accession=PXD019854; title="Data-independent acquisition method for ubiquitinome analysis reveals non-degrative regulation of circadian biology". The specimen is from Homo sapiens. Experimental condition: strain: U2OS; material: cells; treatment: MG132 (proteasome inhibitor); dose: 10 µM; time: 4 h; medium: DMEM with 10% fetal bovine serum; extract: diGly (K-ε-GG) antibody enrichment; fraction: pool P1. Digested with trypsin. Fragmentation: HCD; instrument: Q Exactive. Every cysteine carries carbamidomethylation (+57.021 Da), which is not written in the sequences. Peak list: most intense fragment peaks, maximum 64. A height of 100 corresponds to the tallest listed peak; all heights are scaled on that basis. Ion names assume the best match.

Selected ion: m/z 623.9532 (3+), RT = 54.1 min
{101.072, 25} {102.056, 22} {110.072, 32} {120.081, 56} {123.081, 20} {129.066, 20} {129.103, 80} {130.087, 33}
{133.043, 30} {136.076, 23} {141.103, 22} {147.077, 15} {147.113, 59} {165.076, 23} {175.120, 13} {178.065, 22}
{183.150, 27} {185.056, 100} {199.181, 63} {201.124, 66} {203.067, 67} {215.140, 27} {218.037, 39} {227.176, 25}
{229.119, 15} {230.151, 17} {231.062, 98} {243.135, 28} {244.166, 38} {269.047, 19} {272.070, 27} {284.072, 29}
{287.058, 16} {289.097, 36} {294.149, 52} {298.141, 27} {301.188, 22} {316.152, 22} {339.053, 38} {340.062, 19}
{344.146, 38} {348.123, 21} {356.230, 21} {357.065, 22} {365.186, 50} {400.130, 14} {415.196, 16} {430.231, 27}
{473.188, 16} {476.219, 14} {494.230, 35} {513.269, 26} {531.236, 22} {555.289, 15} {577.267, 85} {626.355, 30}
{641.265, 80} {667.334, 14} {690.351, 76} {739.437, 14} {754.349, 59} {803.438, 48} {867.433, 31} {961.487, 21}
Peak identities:
- y1, 147.113
- y2, 294.149
- y3, 365.186
- y4, 494.230
- y5, 641.265
- y6, 754.349
- y7, 867.433
- y8++, 555.289
- b2, 231.062
- b3, 344.146
- b4, 473.188
- y1-H2O, 129.103
- y1-NH3, 130.087
- y2-CH4SO, 230.151
- y3-CH4SO, 301.188
- y4-CH4SO, 430.231
- y4-H2O, 476.219
- y5-CH4SO, 577.267
- y6-CH4SO, 690.351
- y7-CH4SO, 803.438
- a2, 203.067
- a3, 316.152
- internal M[Oxidation]EA, 348.123
- internal CQK[GG], 531.236
- imm. Q, 101.072
- imm. E, 102.056
- imm. C(cam), 133.043
Rank 1: DDIECQK[GG]LIM[Oxidation]EAM[Oxidation]K (very strong)
Modifications: a diglycine remnant of ubiquitin on K7, oxidation on M10 and oxidation on M13; Chemical formula: C75H128N20O29S3; Calculated monoisotopic mass: 1868.8318 Da; Precursor mass error: +3.2 ppm; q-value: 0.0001; Protein: Kelch-like protein 5 (KLHL5, Q96PQ7); Order not fixed by the main ion series: C5-Q6